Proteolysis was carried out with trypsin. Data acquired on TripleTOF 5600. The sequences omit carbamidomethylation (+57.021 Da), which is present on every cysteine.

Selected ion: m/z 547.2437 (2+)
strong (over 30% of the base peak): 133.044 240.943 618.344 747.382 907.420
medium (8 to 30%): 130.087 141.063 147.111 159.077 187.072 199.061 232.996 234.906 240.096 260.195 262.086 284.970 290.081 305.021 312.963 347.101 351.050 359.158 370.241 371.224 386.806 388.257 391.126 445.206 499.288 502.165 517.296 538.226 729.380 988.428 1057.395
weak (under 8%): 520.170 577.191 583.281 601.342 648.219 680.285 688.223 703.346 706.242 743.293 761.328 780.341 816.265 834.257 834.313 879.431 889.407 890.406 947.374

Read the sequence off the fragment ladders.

Neutral mass 1092.473 Da (precursor m/z 547.2437, 2+).

y-ion ladder, read starting at the C-terminus, from H2O plus a proton (19.018):
y1 147.111: +128.093 = K
y2 260.195: +113.084 = L/I
y3 388.257: +128.062 = Q
y4 517.296: +129.039 = E
y5 618.344: +101.048 = T
y6 747.382: +129.038 = E
y7 907.420: +160.038 = C(+57.02)
From the last y ion up to MH+: 186.06 = a mass that would fit W, or A + D, or E + G

b ladder (N-terminus first), start = proton (1.007):
b 187.072: +186.065 = a mass that would fit W, or A + D, or E + G
b 347.101: +160.029 = C(+57.02)
b 577.191: +230.090 = a mass that would fit E + T, or M + V
b 706.242: +129.051 = E
b 947.374: +241.132 = a mass that would fit L/I + Q
Between the last b ion and the whole peptide (MH+ - H2O): 128.10 = K

What the steps support is <gap 186.065>CETEQLK; they leave the rest open. Leu and Ile weigh the same, so both are written L.

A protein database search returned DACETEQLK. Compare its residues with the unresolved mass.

186.065: DA, 186.064 by calculation
Total: 1092.476 Da calculated, 1092.473 Da from the precursor.

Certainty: 99%
Fragment assignments:
147.111: y1 +K
260.195: y2 +L
388.257: y3 +Q
517.296: y4 +E
618.344: y5 +T
747.382: y6 +E
907.420: y7 +C
187.072: b2 +DA
347.101: b3 +C
577.191: b5 +ET
706.242: b6 +E
947.374: b8 +QL
130.087: y1-NH3
370.241: y3-H2O
371.224: y3-NH3
499.288: y4-H2O
729.380: y6-H2O
889.407: y7-H2O
890.406: y7-NH3
445.206: y7-H2O^2+
688.223: b6-H2O
159.077: a2
262.086: int CE-CO
290.081: int CE
359.158: int TEQ
391.126: int CET
520.170: int CETE
133.044: imm C(cam)